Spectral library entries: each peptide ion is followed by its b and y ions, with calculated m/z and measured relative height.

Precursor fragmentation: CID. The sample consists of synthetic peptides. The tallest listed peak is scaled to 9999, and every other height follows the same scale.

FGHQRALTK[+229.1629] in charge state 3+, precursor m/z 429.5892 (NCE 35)
661.445   333 "y4"
590.407   667 "y3"
570.346   1999 "y8++"
541.835   4332 "y7++"
477.323   5667 "y2"
473.306   9999 "y6++"
470.215   333 "b4"
456.246   1666 "b8++"
409.276   3000 "y5++"
405.722   5333 "b7++"
376.276   2333 "y1"
349.180   1666 "b6++"
342.156   1666 "b3"
313.662   1000 "b5++"
239.165   333 "y2++"

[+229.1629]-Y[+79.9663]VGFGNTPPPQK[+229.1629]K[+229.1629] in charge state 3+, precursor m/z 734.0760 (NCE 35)
1152.750   900 "y6"
1055.698   2300 "y5"
1048.470   700 "b7"
958.645   1400 "y4"
947.423   1500 "b6"
912.976   700 "b12++"
864.514   600 "y12++"
861.592   400 "y3"
833.380   600 "b5"
814.980   500 "y11++"
786.469   600 "y10++"
776.358   1100 "b4"
712.935   1899 "y9++"
684.424   700 "y8++"
629.290   800 "b3"
627.403   1400 "y7++"
576.879   9999 "y6++"
572.268   500 "b2"
528.352   3300 "y5++"
479.826   1400 "y4++"
473.200   800 "b1"
376.276   1300 "y1"

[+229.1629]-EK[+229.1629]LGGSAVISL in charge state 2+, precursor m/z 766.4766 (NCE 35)
1313.819   100 "b9"
1200.735   500 "b8"
1173.740   200 "y10"
1101.667   300 "b7"
1030.630   100 "b6"
886.576   100 "b4"
829.555   200 "b3"
716.471   600 "b2"
703.398   300 "y8"
700.929   9101 "b10++"
657.413   9999 "b9++"
646.377   100 "y7"
600.871   6601 "b8++"
589.356   100 "y6"
587.374   1400 "y10++"
551.337   3999 "b7++"
515.818   400 "b6++"
502.324   100 "y5"
472.302   300 "b5++"
359.213   200 "b1"

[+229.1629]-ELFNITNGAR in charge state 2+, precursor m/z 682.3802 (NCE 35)
1189.641   3701 "b9"
1118.604   1700 "b8"
1061.583   1700 "b7"
1005.548   8500 "y9"
947.540   3899 "b6"
892.464   9999 "y8"
846.492   7201 "b5"
745.395   4899 "y7"
733.408   8798 "b4"
631.352   2199 "y6"
619.365   4399 "b3"
518.268   2900 "y5"
472.297   5898 "b2"
446.735   100 "y8++"
417.220   1000 "y4"
373.201   100 "y7++"
359.213   9101 "b1"
303.178   900 "y3"
246.156   300 "y2"

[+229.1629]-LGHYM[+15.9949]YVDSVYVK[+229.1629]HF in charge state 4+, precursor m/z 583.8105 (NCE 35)
1010.497   114 "b6"
922.535   1250 "y5"
898.450   227 "y12++"
847.433   114 "b5"
836.916   114 "b12++"
816.918   1932 "y11++"
787.382   2046 "b11++"
759.471   909 "y4"
743.401   6816 "y10++"
723.052   9999 "b14+++"
705.850   1704 "b10++"
700.398   909 "b4"
677.366   3069 "b13+++"
661.869   3296 "y9++"
660.403   2386 "y3"
656.316   3523 "b9++"
644.989   341 "y13+++"
612.800   5229 "b8++"
599.302   795 "y12+++"
555.286   6362 "b7++"
544.948   454 "y11+++"
537.335   5112 "b3"
511.305   682 "y6++"
505.752   2727 "b6++"
495.936   454 "y10+++"
461.771   1363 "y5++"
441.582   227 "y9+++"
424.220   3408 "b5++"
400.276   682 "b2"
380.239   682 "y4++"
350.703   2046 "b4++"
343.254   227 "b1"
330.705   568 "y3++"
303.145   1932 "y2"
269.171   909 "b3++"
166.086   114 "y1"

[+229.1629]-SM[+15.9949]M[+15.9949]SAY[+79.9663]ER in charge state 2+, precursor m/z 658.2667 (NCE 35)
1141.414   400 "b7"
1012.372   100 "b6"
852.296   200 "y6"
769.342   200 "b5"
705.260   500 "y5"
618.228   9999 "y4"
611.273   300 "b3"
464.238   200 "b2"
317.202   200 "b1"

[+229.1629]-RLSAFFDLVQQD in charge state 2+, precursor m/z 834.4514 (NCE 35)
1406.799   1000 "b10"
1282.631   200 "y11"
1278.741   1800 "b9"
1179.672   1000 "b8"
1169.547   200 "y10"
1082.515   200 "y9"
1066.588   3501 "b7"
1011.478   100 "y8"
951.561   700 "b6"
864.410   300 "y7"
804.493   3798 "b5"
767.933   9999 "b11++"
717.341   1400 "y6"
703.903   3401 "b10++"
657.424   700 "b4"
639.874   2400 "b9++"
602.314   1100 "y5"
590.340   2400 "b8++"
586.387   400 "b3"
533.798   5297 "b7++"
499.355   200 "b2"
489.230   200 "y4"
476.284   400 "b6++"
390.162   400 "y3"
386.271   200 "b1"
262.103   200 "y2"

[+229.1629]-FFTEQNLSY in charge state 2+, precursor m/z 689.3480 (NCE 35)
1196.615   435 "b8"
1109.583   9999 "b7"
1001.457   217 "y8"
996.499   3261 "b6"
882.456   1957 "b5"
854.389   652 "y7"
754.397   1522 "b4"
753.341   435 "y6"
625.355   870 "b3"
624.299   652 "y5"
524.307   1304 "b2"
496.240   652 "y4"
382.197   435 "y3"
377.239   435 "b1"
269.113   5435 "y2"

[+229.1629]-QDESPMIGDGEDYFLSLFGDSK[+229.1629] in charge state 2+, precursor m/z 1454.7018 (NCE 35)
1991.980   700 "y16"
1926.863   1000 "b15"
1878.896   2500 "y15"
1821.874   400 "y14"
1813.779   900 "b14"
1706.848   7997 "y13"
1666.710   600 "b13"
1649.826   300 "y12"
1520.783   1100 "y11"
1503.647   3601 "b12"
1405.756   5097 "y10"
1388.620   1600 "b11"
1276.091   300 "y21++"
1259.578   600 "b10"
1242.693   1600 "y9"
1218.578   700 "y20++"
1202.556   9999 "b9"
1154.056   200 "y19++"
1110.540   300 "y18++"
1095.625   1200 "y8"
1087.529   600 "b8"
1062.014   300 "y17++"
1030.508   2700 "b7"
996.494   300 "y16++"
982.541   2300 "y7"
939.952   100 "y15++"
917.424   2300 "b6"
895.509   900 "y6"
825.417   200 "y12++"
786.383   300 "b5"
782.425   1600 "y5"
760.895   100 "y11++"
689.330   1899 "b4"
635.356   1100 "y4"
602.298   1600 "b3"
578.335   200 "y3"
473.256   1600 "b2"
463.308   2199 "y2"

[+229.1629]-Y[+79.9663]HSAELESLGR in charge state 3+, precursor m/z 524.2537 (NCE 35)
961.495   400 "y9"
897.371   600 "b5"
874.463   1400 "y8"
803.426   3601 "y7"
768.328   300 "b4"
698.821   400 "b10++"
697.291   200 "b3"
674.383   4899 "y6"
670.310   100 "b9++"
613.768   700 "b8++"
610.259   1800 "b2"
570.252   3798 "b7++"
561.299   6201 "y5"
549.781   400 "y10++"
505.731   6899 "b6++"
481.251   700 "y9++"
473.200   800 "b1"
449.189   9999 "b5++"
437.735   100 "y8++"
432.257   4499 "y4"
402.217   400 "y7++"
384.668   2800 "b4++"
349.149   3501 "b3++"
345.224   800 "y3"
337.695   300 "y6++"
305.633   2300 "b2++"
232.140   500 "y2"
175.119   300 "y1"

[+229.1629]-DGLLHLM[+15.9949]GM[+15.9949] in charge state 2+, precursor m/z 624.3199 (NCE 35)
1025.565   200 "b7"
903.443   500 "y8"
878.530   3501 "b6"
846.421   300 "y7"
765.446   5400 "b5"
733.337   1000 "y6"
628.387   1800 "b4"
541.797   4599 "b8++"
515.303   2600 "b3"
513.286   9999 "b7++"
483.194   1800 "y4"
452.225   300 "y8++"
439.768   3300 "b6++"
423.714   200 "y7++"
402.219   400 "b2"
383.226   3501 "b5++"
370.110   1400 "y3"
367.172   100 "y6++"
345.197   700 "b1"
223.075   300 "y2"

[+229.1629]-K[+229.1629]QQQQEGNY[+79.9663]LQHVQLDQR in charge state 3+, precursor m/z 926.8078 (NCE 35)
1550.711   200 "y12"
1302.652   300 "b17++"
1238.623   2800 "b16++"
1228.705   200 "b6"
1181.109   400 "b15++"
1136.617   200 "y9"
1124.567   200 "b14++"
1099.662   100 "b5"
1060.538   600 "b13++"
1023.533   300 "y8"
1011.004   700 "b12++"
971.604   200 "b4"
942.474   600 "b11++"
904.410   400 "y14++"
895.474   9999 "y7"
878.445   1600 "b10++"
843.545   300 "b3"
840.380   200 "y13++"
821.903   400 "b9++"
775.859   400 "y12++"
758.416   300 "y6"
715.487   100 "b2"
700.388   400 "b8++"
690.327   100 "y10++"
659.347   500 "y5"
643.367   100 "b7++"
614.856   600 "b6++"
587.428   200 "b1"
550.335   300 "b5++"
531.289   200 "y4"
486.306   200 "b4++"
418.204   100 "y3"
303.178   700 "y2"